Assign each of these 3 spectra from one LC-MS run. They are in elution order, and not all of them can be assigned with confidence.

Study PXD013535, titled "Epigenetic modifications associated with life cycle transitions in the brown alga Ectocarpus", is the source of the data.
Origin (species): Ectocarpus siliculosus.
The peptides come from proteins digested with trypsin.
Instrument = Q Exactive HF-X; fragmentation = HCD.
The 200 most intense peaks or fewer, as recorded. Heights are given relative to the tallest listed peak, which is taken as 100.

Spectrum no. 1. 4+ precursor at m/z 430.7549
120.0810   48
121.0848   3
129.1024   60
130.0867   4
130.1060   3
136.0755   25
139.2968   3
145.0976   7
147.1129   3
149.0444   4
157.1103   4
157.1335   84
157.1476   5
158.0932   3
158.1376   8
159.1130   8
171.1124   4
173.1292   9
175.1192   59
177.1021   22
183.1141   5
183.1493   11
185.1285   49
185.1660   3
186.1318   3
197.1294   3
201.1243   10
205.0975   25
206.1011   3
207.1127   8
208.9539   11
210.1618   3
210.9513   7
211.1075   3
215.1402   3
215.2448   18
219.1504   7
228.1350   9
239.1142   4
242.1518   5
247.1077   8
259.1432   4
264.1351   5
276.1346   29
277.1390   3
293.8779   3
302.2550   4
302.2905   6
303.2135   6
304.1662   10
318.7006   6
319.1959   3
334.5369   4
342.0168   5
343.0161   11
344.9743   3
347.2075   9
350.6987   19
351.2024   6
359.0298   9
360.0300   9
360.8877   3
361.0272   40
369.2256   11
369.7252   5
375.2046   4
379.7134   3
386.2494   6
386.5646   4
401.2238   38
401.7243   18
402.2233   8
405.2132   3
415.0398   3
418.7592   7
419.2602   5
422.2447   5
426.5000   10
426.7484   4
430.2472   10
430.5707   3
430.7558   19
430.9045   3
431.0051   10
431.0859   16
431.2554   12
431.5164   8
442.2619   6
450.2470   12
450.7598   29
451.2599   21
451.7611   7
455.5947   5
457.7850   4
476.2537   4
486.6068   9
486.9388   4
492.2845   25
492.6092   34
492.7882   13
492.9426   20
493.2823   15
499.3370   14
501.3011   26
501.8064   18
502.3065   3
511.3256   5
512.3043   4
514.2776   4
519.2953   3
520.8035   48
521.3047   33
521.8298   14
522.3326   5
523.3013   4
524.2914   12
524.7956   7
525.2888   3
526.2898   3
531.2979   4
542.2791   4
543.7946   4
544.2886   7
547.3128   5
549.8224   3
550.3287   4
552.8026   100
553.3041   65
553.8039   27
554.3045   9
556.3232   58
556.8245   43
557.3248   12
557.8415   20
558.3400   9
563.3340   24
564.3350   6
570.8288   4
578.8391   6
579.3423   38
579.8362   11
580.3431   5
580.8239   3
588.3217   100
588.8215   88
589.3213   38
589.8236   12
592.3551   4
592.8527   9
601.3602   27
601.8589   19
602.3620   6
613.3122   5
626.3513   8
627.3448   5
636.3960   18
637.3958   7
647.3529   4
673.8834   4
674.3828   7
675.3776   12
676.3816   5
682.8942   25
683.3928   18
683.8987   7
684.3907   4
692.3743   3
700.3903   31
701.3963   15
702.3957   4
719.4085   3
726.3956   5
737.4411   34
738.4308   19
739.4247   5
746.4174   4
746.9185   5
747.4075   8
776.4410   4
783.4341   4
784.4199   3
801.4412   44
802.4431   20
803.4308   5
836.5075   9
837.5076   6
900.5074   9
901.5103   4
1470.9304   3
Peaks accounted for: y3(3+) 130.0867 | Imm-Y 136.0755 | y1-17 158.0932 | y1 175.1192 | b2-18 210.1618 | y9(3+) 334.5369 | precursor-17(4+) 426.5000 | precursor-17(4+) 13C 426.7484 | precursor(4+) 430.7558 | precursor(4+) 13C 431.0051 | precursor(4+) 13C2 431.2554 | y8-17(2+) 442.2619 | y12(3+) 455.5947 | y9(2+) 501.3011 | y9(2+) 13C 501.8064 | y9(2+) 13C2 502.3065 | b4 519.2953 | y14(3+) 531.2979 | y10(2+) 557.8415 | y10(2+) 13C 558.3400 | b10-18(2+) 579.8362 | b10-18(2+) 13C 580.3431 | b5-18 588.3217 | b5-18 13C 589.3213 | y11-18(2+) 592.3551 | y11-17(2+) 592.8527 | y11(2+) 601.3602 | y11(2+) 13C 601.8589 | y11(2+) 13C2 602.3620 | y12-18(2+) 673.8834 | y12-17(2+) 674.3828 | y12(2+) 682.8942 | y12(2+) 13C 683.3928 | y12(2+) 13C2 683.8987 | b6 719.4085 | y13(2+) 746.9185 | b7-17 803.4308
Possible sequences:
  KVQYSLTSIRGVGRR	85%
Order not shown by the fragments: T7-V12, G13-R14
Probably mixed in: IAGFVTHLM(ox)KR, charge 3, m/z 430.24; its peaks: b2 185.1285 | b3 242.1518 | y2 303.2135 | y3 450.2470 | y4 563.3340 | y5 700.3903 | b7 726.3956 | y6 801.4412 | y7 900.5074

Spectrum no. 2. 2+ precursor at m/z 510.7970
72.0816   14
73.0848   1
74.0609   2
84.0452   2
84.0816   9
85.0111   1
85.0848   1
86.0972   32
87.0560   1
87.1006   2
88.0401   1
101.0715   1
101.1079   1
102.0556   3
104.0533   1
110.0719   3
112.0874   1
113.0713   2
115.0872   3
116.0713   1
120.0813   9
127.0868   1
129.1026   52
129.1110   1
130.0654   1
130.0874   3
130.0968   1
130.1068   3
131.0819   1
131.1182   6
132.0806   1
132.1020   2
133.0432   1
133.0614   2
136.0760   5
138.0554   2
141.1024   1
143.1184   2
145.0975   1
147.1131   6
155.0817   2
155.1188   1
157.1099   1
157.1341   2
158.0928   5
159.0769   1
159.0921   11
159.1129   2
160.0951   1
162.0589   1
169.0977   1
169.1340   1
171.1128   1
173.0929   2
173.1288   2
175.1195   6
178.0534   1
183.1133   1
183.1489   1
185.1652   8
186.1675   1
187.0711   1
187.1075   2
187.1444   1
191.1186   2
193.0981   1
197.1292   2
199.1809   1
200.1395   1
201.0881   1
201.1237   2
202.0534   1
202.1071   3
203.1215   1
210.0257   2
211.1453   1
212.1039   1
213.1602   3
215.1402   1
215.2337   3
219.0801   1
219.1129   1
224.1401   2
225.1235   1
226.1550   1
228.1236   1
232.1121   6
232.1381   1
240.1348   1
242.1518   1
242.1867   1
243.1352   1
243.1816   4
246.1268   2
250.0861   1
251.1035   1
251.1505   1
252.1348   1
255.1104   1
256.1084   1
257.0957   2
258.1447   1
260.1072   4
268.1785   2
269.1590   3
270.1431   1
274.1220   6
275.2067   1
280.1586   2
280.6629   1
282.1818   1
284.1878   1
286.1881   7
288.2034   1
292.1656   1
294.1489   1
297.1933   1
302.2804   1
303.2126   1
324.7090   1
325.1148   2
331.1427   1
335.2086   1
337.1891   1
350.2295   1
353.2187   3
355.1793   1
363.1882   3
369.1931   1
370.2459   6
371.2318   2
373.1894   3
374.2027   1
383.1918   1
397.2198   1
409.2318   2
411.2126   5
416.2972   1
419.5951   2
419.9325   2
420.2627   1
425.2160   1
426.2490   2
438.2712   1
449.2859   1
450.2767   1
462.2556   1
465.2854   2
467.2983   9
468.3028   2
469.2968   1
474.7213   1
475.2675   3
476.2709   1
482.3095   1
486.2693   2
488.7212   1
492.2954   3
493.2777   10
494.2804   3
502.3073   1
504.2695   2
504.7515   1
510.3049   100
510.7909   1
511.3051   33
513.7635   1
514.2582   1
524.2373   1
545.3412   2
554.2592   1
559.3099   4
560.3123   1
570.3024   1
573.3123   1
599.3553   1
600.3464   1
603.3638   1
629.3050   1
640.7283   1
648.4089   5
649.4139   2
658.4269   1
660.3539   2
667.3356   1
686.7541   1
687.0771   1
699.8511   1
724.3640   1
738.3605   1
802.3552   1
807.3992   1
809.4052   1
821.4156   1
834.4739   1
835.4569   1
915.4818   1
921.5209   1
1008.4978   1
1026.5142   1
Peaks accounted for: Imm-V 72.0816 | Imm-V 13C 73.0848 | Imm-K-17 84.0816 | Imm-K-17 13C 85.0848 | Imm-L/I 86.0972 | Imm-L/I 13C 87.1006 | Imm-K 101.1079 | y1-18 129.1026 | y1-17 130.0874 | Imm-Y 136.0760 | y1 147.1131 | Imm-W 159.0921 | a2 159.1129 | Imm-W 13C 160.0951 | b2-18 169.0977 | b2 187.1075 | y2 275.2067 | y5(2+) 324.7090 | b3-18 355.1793 | b3 373.1894 | y6-17(2+) 409.2318 | y3-18 420.2627 | y3 438.2712 | y5 648.4089 | y5 13C 649.4139 | y7 921.5209
Possible sequences:
  VSWPLYKK	60%

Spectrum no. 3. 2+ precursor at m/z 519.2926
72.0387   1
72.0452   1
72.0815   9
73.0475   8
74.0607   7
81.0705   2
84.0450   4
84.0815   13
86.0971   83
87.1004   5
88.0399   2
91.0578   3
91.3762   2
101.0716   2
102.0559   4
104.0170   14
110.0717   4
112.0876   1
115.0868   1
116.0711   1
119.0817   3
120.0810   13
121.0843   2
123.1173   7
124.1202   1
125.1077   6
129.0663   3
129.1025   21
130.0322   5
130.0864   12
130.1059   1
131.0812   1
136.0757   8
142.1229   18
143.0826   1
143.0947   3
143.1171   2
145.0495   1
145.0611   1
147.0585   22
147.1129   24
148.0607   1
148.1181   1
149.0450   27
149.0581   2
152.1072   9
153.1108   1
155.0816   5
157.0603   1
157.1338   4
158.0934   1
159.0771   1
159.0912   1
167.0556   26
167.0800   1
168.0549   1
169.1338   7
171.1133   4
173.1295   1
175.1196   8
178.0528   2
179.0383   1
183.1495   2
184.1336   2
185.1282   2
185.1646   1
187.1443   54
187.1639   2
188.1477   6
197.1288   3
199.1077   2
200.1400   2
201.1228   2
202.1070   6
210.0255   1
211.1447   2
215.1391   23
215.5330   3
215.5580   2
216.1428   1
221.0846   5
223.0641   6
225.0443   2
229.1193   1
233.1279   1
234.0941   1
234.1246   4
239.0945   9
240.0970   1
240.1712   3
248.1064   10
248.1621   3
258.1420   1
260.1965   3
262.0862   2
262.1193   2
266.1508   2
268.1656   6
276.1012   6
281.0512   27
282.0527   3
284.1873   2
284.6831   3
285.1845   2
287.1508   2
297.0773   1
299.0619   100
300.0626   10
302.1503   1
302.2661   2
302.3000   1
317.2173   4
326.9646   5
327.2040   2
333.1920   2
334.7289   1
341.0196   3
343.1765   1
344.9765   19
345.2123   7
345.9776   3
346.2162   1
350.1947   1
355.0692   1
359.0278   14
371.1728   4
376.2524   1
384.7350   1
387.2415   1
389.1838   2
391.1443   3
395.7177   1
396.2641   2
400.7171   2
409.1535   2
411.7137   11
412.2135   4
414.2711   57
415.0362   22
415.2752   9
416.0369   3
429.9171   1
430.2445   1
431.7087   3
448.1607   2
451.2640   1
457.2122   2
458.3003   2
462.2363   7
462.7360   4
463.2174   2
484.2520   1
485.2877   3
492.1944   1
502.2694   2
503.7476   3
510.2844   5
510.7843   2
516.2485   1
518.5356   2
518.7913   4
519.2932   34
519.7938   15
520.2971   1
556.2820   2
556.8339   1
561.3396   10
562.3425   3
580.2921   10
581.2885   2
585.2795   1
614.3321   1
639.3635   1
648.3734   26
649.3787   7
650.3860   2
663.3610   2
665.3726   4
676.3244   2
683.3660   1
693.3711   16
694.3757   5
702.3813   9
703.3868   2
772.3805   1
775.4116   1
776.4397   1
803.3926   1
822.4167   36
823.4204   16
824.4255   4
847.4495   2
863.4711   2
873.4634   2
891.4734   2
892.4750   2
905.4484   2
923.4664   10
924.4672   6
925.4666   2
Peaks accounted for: Imm-T 74.0607 | Imm-E-18 84.0450 | Imm-K-17 84.0815 | Imm-L/I 86.0971 | Imm-L/I 13C 87.1004 | Imm-E 102.0559 | Imm-R-17 112.0876 | Imm-F 120.0810 | Imm-F 13C 121.0843 | y1-18 129.1025 | y1-17 130.0864 | y1-18 13C 130.1059 | y1 147.1129 | y1 13C 148.1181 | y2 248.1621 | b2-17 287.1508 | y3-18 327.2040 | y3 345.2123 | y3 13C 346.2162 | b6(2+) 395.7177 | y4 458.3003 | precursor-18(2+) 510.2844 | precursor-18(2+) 13C 510.7843 | precursor(2+) 519.2932 | precursor(2+) 13C 519.7938 | precursor(2+) 13C2 520.2971 | b4 580.2921 | b5 693.3711 | b5 13C 694.3757 | b7-18 873.4634 | b7 891.4734 | b7 13C 892.4750
Possible sequences:
  FRFELPTK	55%